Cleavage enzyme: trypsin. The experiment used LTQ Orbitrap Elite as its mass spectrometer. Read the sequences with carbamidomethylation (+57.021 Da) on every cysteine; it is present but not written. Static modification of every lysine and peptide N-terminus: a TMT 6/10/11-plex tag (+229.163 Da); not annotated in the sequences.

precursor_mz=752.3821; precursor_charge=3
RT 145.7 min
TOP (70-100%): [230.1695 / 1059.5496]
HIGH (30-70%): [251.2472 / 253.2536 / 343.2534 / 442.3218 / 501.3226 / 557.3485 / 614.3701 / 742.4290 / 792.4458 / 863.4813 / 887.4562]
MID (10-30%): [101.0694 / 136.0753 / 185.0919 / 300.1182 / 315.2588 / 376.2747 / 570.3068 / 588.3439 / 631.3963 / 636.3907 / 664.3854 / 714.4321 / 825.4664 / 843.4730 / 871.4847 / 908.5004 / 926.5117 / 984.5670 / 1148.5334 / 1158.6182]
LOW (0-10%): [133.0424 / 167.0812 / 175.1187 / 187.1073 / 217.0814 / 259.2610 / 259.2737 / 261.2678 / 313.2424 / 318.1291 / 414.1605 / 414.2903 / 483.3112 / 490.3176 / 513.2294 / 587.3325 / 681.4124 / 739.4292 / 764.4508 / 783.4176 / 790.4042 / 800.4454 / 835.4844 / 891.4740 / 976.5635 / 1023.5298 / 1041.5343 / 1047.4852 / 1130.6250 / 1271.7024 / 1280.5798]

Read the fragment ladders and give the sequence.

With m/z 752.3821 and charge 3+, the precursor has a neutral mass of 2254.124 Da.

Reading from the C-terminal end, the y series starts at water plus a proton (19.018):
y1 175.1187: +156.1009 = R
y 588.3439: +413.2252 = residues not identified by this step
y 790.4042: +202.0603 = a gap (could be A + M, or D + S, in either order)
y 887.4562: +97.0520 = P
y 1047.4852: +160.0290 = C(+57.02)
y 1148.5334: +101.0482 = T
Delta mass, final y ion to intact peptide (MH+): 1106.60 = residues not identified by this step

b-ion ladder, read starting at the N-terminus, from a single proton (1.007):
b1 343.2534: +342.2461 = L/I with the terminal +229.16
b2 414.2903: +71.0369 = A
b3 501.3226: +87.0323 = S
b4 664.3854: +163.0628 = Y
b5 792.4458: +128.0604 = Q
b6 863.4813: +71.0355 = A
b7 976.5635: +113.0822 = L/I

From b 976.5635, y 1148.5334 and the neutral mass: 131.04 = M

What the steps support is LASYQALMTCP[gap 202.0603][gap 413.2252]R; they leave the rest open. L is written for L/I.

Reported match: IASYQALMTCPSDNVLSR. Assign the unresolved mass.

202.0603 = SD (calculated 202.059)
413.2252 = NVLS (calculated 413.227)
Peptide mass: 2254.129 Da (calculated).

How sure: 99%
Fragment matches:
| m/z | ion |
|---|---|
| 101.0694 | imm. Q |
| 133.0424 | imm. C(cam) |
| 136.0753 | imm. Y |
| 175.1187 | y1 |
| 230.1695 | whole tag |
| 300.1182 | int PSD |
| 315.2588 | a1 |
| 343.2534 | b1 |
| 414.1605 | int PSDN |
| 414.2903 | b2 |
| 483.3112 | b3-H2O |
| 501.3226 | b3 |
| 513.2294 | int PSDNV |
| 588.3439 | y5 |
| 636.3907 | a4 |
| 664.3854 | b4 |
| 764.4508 | a5 |
| 790.4042 | y7 |
| 792.4458 | b5 |
| 835.4844 | a6 |
| 863.4813 | b6 |
| 887.4562 | y8 |
| 976.5635 | b7 |
| 1047.4852 | y9 |
| 1148.5334 | y10 |